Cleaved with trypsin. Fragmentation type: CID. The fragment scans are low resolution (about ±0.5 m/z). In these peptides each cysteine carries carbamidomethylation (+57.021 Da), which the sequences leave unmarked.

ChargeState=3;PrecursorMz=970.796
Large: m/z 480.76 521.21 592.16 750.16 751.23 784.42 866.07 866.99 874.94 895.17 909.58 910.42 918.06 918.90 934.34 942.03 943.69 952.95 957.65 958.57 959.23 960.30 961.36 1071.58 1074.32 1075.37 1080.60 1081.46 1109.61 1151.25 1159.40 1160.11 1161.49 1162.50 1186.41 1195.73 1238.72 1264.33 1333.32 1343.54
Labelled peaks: 521.21: y5, 592.16: y6, 750.16: y8, 960.30: y10, 480.76: y10^2, 1074.32: y11, 1161.49: y12, 957.65: y19^2, 895.17: y26^3, 1343.54: b12, 874.94: b16^2, 918.90: b17^2, 1080.60: b20^2, 1159.40: b22^2, 1238.72: b24^2, 1151.25: b22-NH3^2, 1333.32: y26-H2O^2 or y26-NH3^2, 751.23: y8 13C, 961.36: y10 13C, 1075.37: y11 13C
Sequence: ILQTDLSHSGQYSCSASNPLGTASSTAR as its M+1 isotope
ID confidence: 45%
Competing matches: ILQTDLSHSGQYSCSASN(+0.98)PLGTASSTAR (40%); anything else (15%)